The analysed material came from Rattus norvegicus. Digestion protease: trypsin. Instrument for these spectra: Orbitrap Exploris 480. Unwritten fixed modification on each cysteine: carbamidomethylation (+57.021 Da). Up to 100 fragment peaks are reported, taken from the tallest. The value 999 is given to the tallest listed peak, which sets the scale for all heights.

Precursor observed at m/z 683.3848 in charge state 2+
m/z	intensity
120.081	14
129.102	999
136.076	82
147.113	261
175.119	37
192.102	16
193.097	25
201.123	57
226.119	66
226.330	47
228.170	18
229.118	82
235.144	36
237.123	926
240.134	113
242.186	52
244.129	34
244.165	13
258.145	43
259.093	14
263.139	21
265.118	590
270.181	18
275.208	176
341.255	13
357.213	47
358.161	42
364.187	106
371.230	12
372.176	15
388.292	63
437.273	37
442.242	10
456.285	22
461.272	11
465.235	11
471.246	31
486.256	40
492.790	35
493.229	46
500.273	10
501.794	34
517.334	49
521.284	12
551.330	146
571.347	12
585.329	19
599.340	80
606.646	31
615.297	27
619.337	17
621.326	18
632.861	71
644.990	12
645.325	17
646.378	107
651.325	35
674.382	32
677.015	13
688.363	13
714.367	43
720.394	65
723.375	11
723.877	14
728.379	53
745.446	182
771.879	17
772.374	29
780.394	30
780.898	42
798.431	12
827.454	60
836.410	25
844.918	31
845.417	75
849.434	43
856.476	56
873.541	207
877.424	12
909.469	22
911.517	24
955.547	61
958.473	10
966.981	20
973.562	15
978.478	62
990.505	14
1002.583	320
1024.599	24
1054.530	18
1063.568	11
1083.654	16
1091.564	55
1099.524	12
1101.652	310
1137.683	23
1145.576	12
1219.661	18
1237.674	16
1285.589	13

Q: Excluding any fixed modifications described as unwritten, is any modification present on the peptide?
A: None to report.

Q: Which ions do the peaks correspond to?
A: y1-H2O 129.102 | Imm-Y 136.076 | y1 147.113 | int. VE-CO 201.123 | int. KV 228.170 | int. VE 229.118 | int. YV-CO 235.144 | a2 237.123 | int. EK-H2O 240.134 | int. LK 242.186 | int. EK 258.145 | int. EE 259.093 | int. YV 263.139 | b2 265.118 | y2 275.208 | int. VEK 357.213 | int. VEE 358.161 | b3 364.187 | int. ELK 371.230 | int. EEL 372.176 | y3 388.292 | y7++ 437.273 | int. VEKV 456.285 | a4 465.235 | int. VEEL 471.246 | int. EKVE 486.256 | y8-H2O++ 492.790 | b4 493.229 | int. EELK 500.273 | y8++ 501.794 | y4 517.334 | y9++ 551.330 | b5 621.326 | y10++ 632.861 | y5 646.378 | prec-H2O++ 674.382 | b6 720.394 | y6 745.446 | b7 849.434 | y7 873.541 | b8 978.478 | y8 1002.583 | a9 1063.568 | b9 1091.564 | y9 1101.652 | b10 1219.661

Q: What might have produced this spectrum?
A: TYVEKVEELKK [99%]

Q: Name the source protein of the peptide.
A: Acyl-CoA-binding protein (Dbi, P11030), residues 73 to 83; it is shared, with other genes numbering 1.